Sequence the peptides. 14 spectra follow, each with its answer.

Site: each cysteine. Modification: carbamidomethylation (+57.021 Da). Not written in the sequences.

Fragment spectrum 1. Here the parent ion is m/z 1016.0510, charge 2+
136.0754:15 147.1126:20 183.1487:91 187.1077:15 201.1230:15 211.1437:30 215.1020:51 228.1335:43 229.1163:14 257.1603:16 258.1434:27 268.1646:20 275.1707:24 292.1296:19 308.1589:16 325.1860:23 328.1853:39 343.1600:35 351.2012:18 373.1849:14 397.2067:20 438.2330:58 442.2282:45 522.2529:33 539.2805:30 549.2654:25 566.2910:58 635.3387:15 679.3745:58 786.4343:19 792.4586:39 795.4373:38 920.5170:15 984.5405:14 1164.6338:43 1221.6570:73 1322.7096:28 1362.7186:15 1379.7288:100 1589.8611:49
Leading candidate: VDLNPIGTGPFQLLQYQK
Posterior probability: 99%
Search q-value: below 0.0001; Stretches of unproven order: V1-D2, P10-F11
Ions assigned:
136.0754 15 imm(Y)
147.1126 20 y1
183.1487 91 int(PI-CO)
187.1077 15 a2
201.1230 15 int(DL-CO)
211.1437 30 int(PI)
215.1020 51 b2
228.1335 43 int(LN)
229.1163 14 int(DL)
257.1603 16 y2-H2O
258.1434 27 y2-NH3
268.1646 20 int(PIG)
275.1707 24 y2
292.1296 19 int(QY)
308.1589 16 none
325.1860 23 int(LNP)
328.1853 39 b3
343.1600 35 int(DLN)
351.2012 18 none
373.1849 14 int(PFQ)
397.2067 20 none
438.2330 58 y3
442.2282 45 b4
522.2529 33 b5-NH3
539.2805 30 b5
549.2654 25 y4-NH3
566.2910 58 y4
635.3387 15 b6-NH3
679.3745 58 y5
786.4343 19 y14-H2O++
792.4586 39 y6
795.4373 38 y14++
920.5170 15 y7
984.5405 14 none
1164.6338 43 y9
1221.6570 73 y10
1322.7096 28 y11
1362.7186 15 none
1379.7288 100 y12
1589.8611 49 y14

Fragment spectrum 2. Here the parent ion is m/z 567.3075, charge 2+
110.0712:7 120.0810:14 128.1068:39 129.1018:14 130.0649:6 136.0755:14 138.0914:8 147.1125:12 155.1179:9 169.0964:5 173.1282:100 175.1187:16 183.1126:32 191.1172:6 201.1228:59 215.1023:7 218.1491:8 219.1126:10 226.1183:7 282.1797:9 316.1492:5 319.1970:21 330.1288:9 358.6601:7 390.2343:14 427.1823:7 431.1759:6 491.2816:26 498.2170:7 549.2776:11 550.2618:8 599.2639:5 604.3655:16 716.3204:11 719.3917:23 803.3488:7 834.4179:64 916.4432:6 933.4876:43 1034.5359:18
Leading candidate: VTVDDITATAK
Posterior probability: 99%
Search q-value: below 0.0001; Stretches of unproven order: none
Ions assigned:
110.0712 7 none
120.0810 14 none
128.1068 39 none
129.1018 14 y1-H2O
130.0649 6 none
136.0755 14 none
138.0914 8 none
147.1125 12 y1
155.1179 9 none
169.0964 5 none
173.1282 100 a2
175.1187 16 none
183.1126 32 b2-H2O
191.1172 6 none
201.1228 59 b2
215.1023 7 int(VD)
218.1491 8 y2
219.1126 10 none
226.1183 7 none
282.1797 9 b3-H2O
316.1492 5 int(TVD)
319.1970 21 y3
330.1288 9 int(VDD)
358.6601 7 none
390.2343 14 y4
427.1823 7 none
431.1759 6 int(TVDD)
491.2816 26 y5
498.2170 7 none
549.2776 11 none
550.2618 8 none
599.2639 5 none
604.3655 16 y6
716.3204 11 none
719.3917 23 y7
803.3488 7 none
834.4179 64 y8
916.4432 6 none
933.4876 43 y9
1034.5359 18 y10

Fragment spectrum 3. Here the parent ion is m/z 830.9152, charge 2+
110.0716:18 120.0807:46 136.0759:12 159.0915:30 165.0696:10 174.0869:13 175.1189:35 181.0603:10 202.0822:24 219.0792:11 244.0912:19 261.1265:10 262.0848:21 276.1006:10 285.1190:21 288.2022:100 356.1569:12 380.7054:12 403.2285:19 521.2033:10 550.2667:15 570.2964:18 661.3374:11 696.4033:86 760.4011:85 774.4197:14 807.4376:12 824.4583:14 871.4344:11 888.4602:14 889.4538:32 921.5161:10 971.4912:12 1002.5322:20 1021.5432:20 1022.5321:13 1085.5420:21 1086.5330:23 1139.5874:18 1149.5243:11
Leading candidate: YTWAHLDIAGTAWR
Posterior probability: 90%
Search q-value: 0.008; Stretches of unproven order: Y1-A4, A9-W13
Ions assigned:
110.0716 18 imm(H)
120.0807 46 none
136.0759 12 imm(Y)
159.0915 30 imm(W)
165.0696 10 none
174.0869 13 none
175.1189 35 y1
181.0603 10 none
202.0822 24 none
219.0792 11 none
244.0912 19 none
261.1265 10 none
262.0848 21 none
276.1006 10 none
285.1190 21 none
288.2022 100 none
356.1569 12 none
380.7054 12 none
403.2285 19 none
521.2033 10 none
550.2667 15 none
570.2964 18 y10++
661.3374 11 y6
696.4033 86 none
760.4011 85 none
774.4197 14 y7
807.4376 12 none
824.4583 14 none
871.4344 11 y8-H2O
888.4602 14 none
889.4538 32 y8
921.5161 10 none
971.4912 12 none
1002.5322 20 y9
1021.5432 20 none
1022.5321 13 none
1085.5420 21 none
1086.5330 23 none
1139.5874 18 y10
1149.5243 11 none

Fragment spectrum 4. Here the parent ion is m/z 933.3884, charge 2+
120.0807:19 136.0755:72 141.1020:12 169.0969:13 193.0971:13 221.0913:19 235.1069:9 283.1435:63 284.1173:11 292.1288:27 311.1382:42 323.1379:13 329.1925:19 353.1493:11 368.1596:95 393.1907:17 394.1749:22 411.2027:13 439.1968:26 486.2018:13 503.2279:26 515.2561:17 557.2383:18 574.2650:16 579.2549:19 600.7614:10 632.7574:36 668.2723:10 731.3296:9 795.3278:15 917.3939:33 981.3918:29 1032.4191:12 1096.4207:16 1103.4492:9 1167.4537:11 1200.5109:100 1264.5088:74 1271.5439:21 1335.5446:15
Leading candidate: YFGYAPADGETDADM(ox)AR
Posterior probability: 99%
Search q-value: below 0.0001; Stretches of unproven order: Y1-F2, G9-E10, T11-D12, A13-D14, M15-R17
Ions assigned:
120.0807 19 imm(F)
136.0755 72 imm(Y)
141.1020 12 int(AP-CO)
169.0969 13 int(AP)
193.0971 13 int(GY-CO)
221.0913 19 int(GY)
235.1069 9 int(YA)
283.1435 63 a2
284.1173 11 none
292.1288 27 int(GYA)
311.1382 42 b2
323.1379 13 none
329.1925 19 y3-CH4SO
353.1493 11 none
368.1596 95 b3
393.1907 17 y3
394.1749 22 none
411.2027 13 none
439.1968 26 int(FGYA)
486.2018 13 none
503.2279 26 none
515.2561 17 y5-CH4SO
557.2383 18 none
574.2650 16 none
579.2549 19 y5
600.7614 10 y12-CH4SO++
632.7574 36 y12++
668.2723 10 y13++
731.3296 9 y7-CH4SO
795.3278 15 y7
917.3939 33 y9-CH4SO
981.3918 29 y9
1032.4191 12 y10-CH4SO
1096.4207 16 y10
1103.4492 9 none
1167.4537 11 y11
1200.5109 100 y12-CH4SO
1264.5088 74 y12
1271.5439 21 y13-CH4SO
1335.5446 15 y13

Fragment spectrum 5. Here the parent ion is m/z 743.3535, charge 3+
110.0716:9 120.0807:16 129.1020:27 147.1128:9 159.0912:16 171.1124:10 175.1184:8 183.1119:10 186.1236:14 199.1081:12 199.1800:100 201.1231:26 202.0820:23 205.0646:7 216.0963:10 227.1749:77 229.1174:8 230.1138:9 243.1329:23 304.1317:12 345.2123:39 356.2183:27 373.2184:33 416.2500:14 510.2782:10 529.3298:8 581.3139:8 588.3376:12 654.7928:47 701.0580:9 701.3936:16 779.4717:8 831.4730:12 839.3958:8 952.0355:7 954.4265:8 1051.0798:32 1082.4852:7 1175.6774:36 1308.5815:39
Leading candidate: LLFGWM(ox)GVPEQDEEAHPTR
Posterior probability: 99%
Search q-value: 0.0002; Stretches of unproven order: F3-V8, P9-E10, P17-T18
Ions assigned:
110.0716 9 imm(H)
120.0807 16 imm(F)
129.1020 27 none
147.1128 9 none
159.0912 16 imm(W)
171.1124 10 int(PT-CO)
175.1184 8 y1
183.1119 10 none
186.1236 14 none
199.1081 12 int(PT)
199.1800 100 a2
201.1231 26 none
202.0820 23 none
205.0646 7 int(M(ox)G)
216.0963 10 none
227.1749 77 b2
229.1174 8 none
230.1138 9 none
243.1329 23 none
304.1317 12 int(M(ox)GV)
345.2123 39 none
356.2183 27 none
373.2184 33 y3
416.2500 14 none
510.2782 10 y4
529.3298 8 none
581.3139 8 y5
588.3376 12 none
654.7928 47 y11++
701.0580 9 none
701.3936 16 none
779.4717 8 none
831.4730 12 none
839.3958 8 y7
952.0355 7 none
954.4265 8 y8
1051.0798 32 none
1082.4852 7 y9
1175.6774 36 none
1308.5815 39 y11

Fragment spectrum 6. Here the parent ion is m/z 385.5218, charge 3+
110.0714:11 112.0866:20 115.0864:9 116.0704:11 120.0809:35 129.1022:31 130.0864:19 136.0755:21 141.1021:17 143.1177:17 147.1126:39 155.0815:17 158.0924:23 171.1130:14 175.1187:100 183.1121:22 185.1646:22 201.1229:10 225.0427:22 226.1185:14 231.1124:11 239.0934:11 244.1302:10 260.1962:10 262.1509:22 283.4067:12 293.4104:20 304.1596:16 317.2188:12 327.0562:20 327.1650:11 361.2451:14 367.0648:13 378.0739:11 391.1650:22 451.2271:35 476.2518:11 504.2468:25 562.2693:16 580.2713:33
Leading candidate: KDM(ox)LAEFER
Posterior probability: 99%
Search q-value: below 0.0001; Stretches of unproven order: K1-D2
Ions assigned:
110.0714 11 none
112.0866 20 imm(R-NH3)
115.0864 9 none
116.0704 11 none
120.0809 35 imm(F)
129.1022 31 none
130.0864 19 none
136.0755 21 none
141.1021 17 none
143.1177 17 none
147.1126 39 none
155.0815 17 none
158.0924 23 y1-NH3
171.1130 14 none
175.1187 100 y1
183.1121 22 none
185.1646 22 none
201.1229 10 none
225.0427 22 none
226.1185 14 y3++
231.1124 11 none
239.0934 11 none
244.1302 10 b2
260.1962 10 none
262.1509 22 none
283.4067 12 none
293.4104 20 none
304.1596 16 y2
317.2188 12 none
327.0562 20 none
327.1650 11 b3-CH4SO
361.2451 14 none
367.0648 13 none
378.0739 11 none
391.1650 22 b3
451.2271 35 y3
476.2518 11 a4
504.2468 25 b4
562.2693 16 y4-H2O
580.2713 33 y4

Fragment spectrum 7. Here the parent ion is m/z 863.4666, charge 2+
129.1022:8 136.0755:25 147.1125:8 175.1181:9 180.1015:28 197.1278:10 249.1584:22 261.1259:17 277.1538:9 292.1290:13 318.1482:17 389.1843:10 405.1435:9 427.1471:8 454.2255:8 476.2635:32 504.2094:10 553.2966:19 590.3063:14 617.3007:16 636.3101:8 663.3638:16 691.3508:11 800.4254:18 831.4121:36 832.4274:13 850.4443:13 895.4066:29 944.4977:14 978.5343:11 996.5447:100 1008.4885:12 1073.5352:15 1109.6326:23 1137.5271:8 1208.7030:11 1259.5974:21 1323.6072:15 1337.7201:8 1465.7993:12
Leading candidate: LM(ox)GAEVIPVHSGSATLK
Posterior probability: 99%
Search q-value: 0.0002; Stretches of unproven order: L1-M2, P8-V9, S11-L16
Ions assigned:
129.1022 8 y1-H2O
136.0755 25 none
147.1125 8 y1
175.1181 9 none
180.1015 28 none
197.1278 10 b2-CH4SO
249.1584 22 none
261.1259 17 b2
277.1538 9 none
292.1290 13 none
318.1482 17 b3
389.1843 10 b4
405.1435 9 int(M(ox)GAE)
427.1471 8 none
454.2255 8 b5-CH4SO
476.2635 32 none
504.2094 10 none
553.2966 19 b6-CH4SO
590.3063 14 none
617.3007 16 b6
636.3101 8 none
663.3638 16 y7
691.3508 11 none
800.4254 18 y8
831.4121 36 none
832.4274 13 none
850.4443 13 none
895.4066 29 none
944.4977 14 none
978.5343 11 y10-H2O
996.5447 100 y10
1008.4885 12 none
1073.5352 15 none
1109.6326 23 y11
1137.5271 8 none
1208.7030 11 y12
1259.5974 21 none
1323.6072 15 none
1337.7201 8 none
1465.7993 12 y15

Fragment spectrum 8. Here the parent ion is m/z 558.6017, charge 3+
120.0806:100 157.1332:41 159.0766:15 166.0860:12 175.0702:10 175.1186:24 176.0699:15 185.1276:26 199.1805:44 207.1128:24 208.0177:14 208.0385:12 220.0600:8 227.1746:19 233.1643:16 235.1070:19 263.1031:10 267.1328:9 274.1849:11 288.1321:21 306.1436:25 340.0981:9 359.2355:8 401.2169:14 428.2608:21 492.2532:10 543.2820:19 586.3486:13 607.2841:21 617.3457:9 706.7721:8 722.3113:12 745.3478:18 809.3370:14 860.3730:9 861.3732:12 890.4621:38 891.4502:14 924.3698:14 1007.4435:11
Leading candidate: ALASFLFDSDDAM(ox)VR
Posterior probability: 99%
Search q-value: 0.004; Stretches of unproven order: A1-L2, A3-F7, A12-M13
Ions assigned:
120.0806 100 imm(F)
157.1332 41 a2
159.0766 15 none
166.0860 12 none
175.0702 10 none
175.1186 24 y1
176.0699 15 none
185.1276 26 b2
199.1805 44 none
207.1128 24 none
208.0177 14 none
208.0385 12 none
220.0600 8 none
227.1746 19 none
233.1643 16 none
235.1070 19 none
263.1031 10 none
267.1328 9 none
274.1849 11 y2
288.1321 21 int(ASF-H2O)
306.1436 25 int(ASF)
340.0981 9 none
359.2355 8 none
401.2169 14 none
428.2608 21 y4-CH4SO
492.2532 10 y4
543.2820 19 y5-CH4SO
586.3486 13 none
607.2841 21 y5
617.3457 9 none
706.7721 8 none
722.3113 12 y6
745.3478 18 y7-CH4SO
809.3370 14 y7
860.3730 9 y8-CH4SO
861.3732 12 none
890.4621 38 none
891.4502 14 none
924.3698 14 y8
1007.4435 11 y9-CH4SO

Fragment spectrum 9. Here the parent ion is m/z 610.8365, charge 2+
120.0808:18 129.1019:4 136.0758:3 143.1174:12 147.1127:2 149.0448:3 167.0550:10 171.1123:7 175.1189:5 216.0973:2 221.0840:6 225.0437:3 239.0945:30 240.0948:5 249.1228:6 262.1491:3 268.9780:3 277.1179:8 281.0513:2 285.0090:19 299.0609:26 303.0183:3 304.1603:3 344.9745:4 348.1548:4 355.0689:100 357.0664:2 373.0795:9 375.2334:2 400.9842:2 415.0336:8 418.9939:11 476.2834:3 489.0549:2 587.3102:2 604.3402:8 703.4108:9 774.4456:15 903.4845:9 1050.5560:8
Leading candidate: AVFEAVQTLSR
Posterior probability: 99%
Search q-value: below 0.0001; Stretches of unproven order: A1-V2
Ions assigned:
120.0808 18 imm(F)
129.1019 4 none
136.0758 3 none
143.1174 12 a2
147.1127 2 none
149.0448 3 none
167.0550 10 none
171.1123 7 b2
175.1189 5 y1
216.0973 2 none
221.0840 6 none
225.0437 3 none
239.0945 30 none
240.0948 5 none
249.1228 6 none
262.1491 3 y2
268.9780 3 none
277.1179 8 none
281.0513 2 none
285.0090 19 none
299.0609 26 none
303.0183 3 none
304.1603 3 none
344.9745 4 none
348.1548 4 int(FEA)
355.0689 100 none
357.0664 2 none
373.0795 9 none
375.2334 2 y3
400.9842 2 none
415.0336 8 none
418.9939 11 none
476.2834 3 y4
489.0549 2 none
587.3102 2 y5-NH3
604.3402 8 y5
703.4108 9 y6
774.4456 15 y7
903.4845 9 y8
1050.5560 8 y9

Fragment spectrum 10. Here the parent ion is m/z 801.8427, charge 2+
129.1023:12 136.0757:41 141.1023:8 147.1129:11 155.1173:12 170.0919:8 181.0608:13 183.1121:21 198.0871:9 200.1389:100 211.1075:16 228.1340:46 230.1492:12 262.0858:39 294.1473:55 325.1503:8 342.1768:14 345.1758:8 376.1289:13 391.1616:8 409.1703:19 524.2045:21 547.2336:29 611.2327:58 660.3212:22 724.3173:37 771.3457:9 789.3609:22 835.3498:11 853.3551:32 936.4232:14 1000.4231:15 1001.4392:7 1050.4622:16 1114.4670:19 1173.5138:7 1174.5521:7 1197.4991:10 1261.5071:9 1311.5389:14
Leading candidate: NLNM(ox)NFELSDDM(ox)K
Posterior probability: 99%
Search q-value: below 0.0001; Stretches of unproven order: N1-L2
Ions assigned:
129.1023 12 y1-H2O
136.0757 41 none
141.1023 8 none
147.1129 11 y1
155.1173 12 none
170.0919 8 none
181.0608 13 none
183.1121 21 none
198.0871 9 none
200.1389 100 a2
211.1075 16 b2-NH3
228.1340 46 b2
230.1492 12 y2-CH4SO
262.0858 39 int(NM(ox))
294.1473 55 y2
325.1503 8 b3-NH3
342.1768 14 b3
345.1758 8 y3-CH4SO
376.1289 13 int(NM(ox)N)
391.1616 8 y3-H2O
409.1703 19 y3
524.2045 21 y4
547.2336 29 y5-CH4SO
611.2327 58 y5
660.3212 22 y6-CH4SO
724.3173 37 y6
771.3457 9 none
789.3609 22 y7-CH4SO
835.3498 11 y7-H2O
853.3551 32 y7
936.4232 14 y8-CH4SO
1000.4231 15 y8
1001.4392 7 none
1050.4622 16 none
1114.4670 19 y9
1173.5138 7 none
1174.5521 7 none
1197.4991 10 y10-CH4SO
1261.5071 9 y10
1311.5389 14 none

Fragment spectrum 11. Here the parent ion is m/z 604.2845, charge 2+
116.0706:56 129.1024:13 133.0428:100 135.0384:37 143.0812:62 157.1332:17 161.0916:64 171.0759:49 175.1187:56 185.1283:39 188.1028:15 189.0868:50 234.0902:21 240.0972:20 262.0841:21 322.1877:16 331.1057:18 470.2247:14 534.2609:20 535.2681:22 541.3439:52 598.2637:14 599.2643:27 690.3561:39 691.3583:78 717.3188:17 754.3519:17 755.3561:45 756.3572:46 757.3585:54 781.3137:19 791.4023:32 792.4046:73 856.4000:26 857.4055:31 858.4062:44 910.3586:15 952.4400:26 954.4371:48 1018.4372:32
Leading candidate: IALEAM(ox)GDESR
Posterior probability: 90%
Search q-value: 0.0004; Stretches of unproven order: I1-A2, A5-S10
Ions assigned:
116.0706 56 none
129.1024 13 none
133.0428 100 none
135.0384 37 none
143.0812 62 none
157.1332 17 a2
161.0916 64 none
171.0759 49 none
175.1187 56 y1
185.1283 39 b2
188.1028 15 none
189.0868 50 none
234.0902 21 none
240.0972 20 none
262.0841 21 none
322.1877 16 none
331.1057 18 none
470.2247 14 none
534.2609 20 none
535.2681 22 none
541.3439 52 none
598.2637 14 none
599.2643 27 none
690.3561 39 none
691.3583 78 none
717.3188 17 y7-CH4SO
754.3519 17 none
755.3561 45 none
756.3572 46 none
757.3585 54 none
781.3137 19 y7
791.4023 32 none
792.4046 73 none
856.4000 26 none
857.4055 31 none
858.4062 44 none
910.3586 15 y8
952.4400 26 none
954.4371 48 none
1018.4372 32 none

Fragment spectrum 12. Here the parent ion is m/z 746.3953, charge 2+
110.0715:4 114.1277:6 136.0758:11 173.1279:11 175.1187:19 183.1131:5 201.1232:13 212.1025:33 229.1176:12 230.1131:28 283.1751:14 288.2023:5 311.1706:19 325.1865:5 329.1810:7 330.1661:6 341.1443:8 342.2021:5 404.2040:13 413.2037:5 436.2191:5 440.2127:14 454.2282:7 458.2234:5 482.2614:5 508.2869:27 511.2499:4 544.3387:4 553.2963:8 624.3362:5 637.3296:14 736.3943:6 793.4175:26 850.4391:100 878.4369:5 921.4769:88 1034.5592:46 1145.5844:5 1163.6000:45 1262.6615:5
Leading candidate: GATVELAGGVEGYLR
Posterior probability: 99%
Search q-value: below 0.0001; Stretches of unproven order: G1-T3, G12-Y13
Ions assigned:
110.0715 4 none
114.1277 6 none
136.0758 11 imm(Y)
173.1279 11 int(TV-CO)
175.1187 19 y1
183.1131 5 int(TV-H2O)
201.1232 13 int(TV)
212.1025 33 b3-H2O
229.1176 12 int(VE)
230.1131 28 b3
283.1751 14 none
288.2023 5 y2
311.1706 19 b4-H2O
325.1865 5 none
329.1810 7 b4
330.1661 6 int(TVE)
341.1443 8 none
342.2021 5 int(VEL)
404.2040 13 none
413.2037 5 none
436.2191 5 none
440.2127 14 b5-H2O
454.2282 7 none
458.2234 5 b5
482.2614 5 none
508.2869 27 y4
511.2499 4 none
544.3387 4 none
553.2963 8 b6-H2O
624.3362 5 b7-H2O
637.3296 14 y5
736.3943 6 y6
793.4175 26 y7
850.4391 100 y8
878.4369 5 none
921.4769 88 y9
1034.5592 46 y10
1145.5844 5 y11-H2O
1163.6000 45 y11
1262.6615 5 y12

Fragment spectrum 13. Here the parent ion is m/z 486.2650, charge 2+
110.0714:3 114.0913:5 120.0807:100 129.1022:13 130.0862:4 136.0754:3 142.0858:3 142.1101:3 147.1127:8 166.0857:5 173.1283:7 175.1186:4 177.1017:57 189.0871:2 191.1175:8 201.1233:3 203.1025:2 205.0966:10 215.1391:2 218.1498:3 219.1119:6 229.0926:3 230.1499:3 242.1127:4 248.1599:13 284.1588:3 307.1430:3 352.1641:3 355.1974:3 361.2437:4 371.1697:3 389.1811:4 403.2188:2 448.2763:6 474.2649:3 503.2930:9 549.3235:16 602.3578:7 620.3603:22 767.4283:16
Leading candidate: GFFATSITK
Posterior probability: 90%
Stretches of unproven order: G1-F2
Ions assigned:
110.0714 3 none
114.0913 5 none
120.0807 100 imm(F)
129.1022 13 y1-H2O
130.0862 4 y1-NH3
136.0754 3 none
142.0858 3 none
142.1101 3 none
147.1127 8 y1
166.0857 5 none
173.1283 7 int(SI-CO)
175.1186 4 none
177.1017 57 a2
189.0871 2 int(TS)
191.1175 8 int(FA-CO)
201.1233 3 int(SI)
203.1025 2 none
205.0966 10 b2
215.1391 2 int(IT)
218.1498 3 none
219.1119 6 int(FA)
229.0926 3 none
230.1499 3 y2-H2O
242.1127 4 none
248.1599 13 y2
284.1588 3 none
307.1430 3 none
352.1641 3 b3
355.1974 3 none
361.2437 4 y3
371.1697 3 none
389.1811 4 none
403.2188 2 int(TSIT)
448.2763 6 y4
474.2649 3 none
503.2930 9 none
549.3235 16 y5
602.3578 7 none
620.3603 22 y6
767.4283 16 y7

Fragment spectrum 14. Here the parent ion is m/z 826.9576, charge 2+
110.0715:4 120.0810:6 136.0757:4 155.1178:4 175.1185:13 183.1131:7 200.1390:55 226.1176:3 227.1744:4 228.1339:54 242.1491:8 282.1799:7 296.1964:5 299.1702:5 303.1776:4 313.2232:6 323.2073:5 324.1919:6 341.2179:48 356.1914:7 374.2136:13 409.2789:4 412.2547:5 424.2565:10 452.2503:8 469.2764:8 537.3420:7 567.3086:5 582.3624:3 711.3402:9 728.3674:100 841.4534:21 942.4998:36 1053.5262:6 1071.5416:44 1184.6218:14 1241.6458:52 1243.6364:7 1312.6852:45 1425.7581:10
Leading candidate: NLLAGLETLPQEAQR
Posterior probability: 99%
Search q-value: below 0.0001; Stretches of unproven order: N1-L2, P10-E12
Ions assigned:
110.0715 4 none
120.0810 6 none
136.0757 4 none
155.1178 4 none
175.1185 13 y1
183.1131 7 none
200.1390 55 a2
226.1176 3 int(PQ)
227.1744 4 int(LL)
228.1339 54 b2
242.1491 8 int(LAG)
282.1799 7 none
296.1964 5 none
299.1702 5 none
303.1776 4 y2
313.2232 6 a3
323.2073 5 b3-H2O
324.1919 6 b3-NH3
341.2179 48 b3
356.1914 7 none
374.2136 13 y3
409.2789 4 none
412.2547 5 b4
424.2565 10 none
452.2503 8 b5-NH3
469.2764 8 b5
537.3420 7 none
567.3086 5 none
582.3624 3 b6
711.3402 9 y6-NH3
728.3674 100 y6
841.4534 21 y7
942.4998 36 y8
1053.5262 6 y9-H2O
1071.5416 44 y9
1184.6218 14 y10
1241.6458 52 y11
1243.6364 7 none
1312.6852 45 y12
1425.7581 10 y13

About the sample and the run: The proteins were cleaved with trypsin. The spectra come from Q Exactive, and fragmentation was by HCD.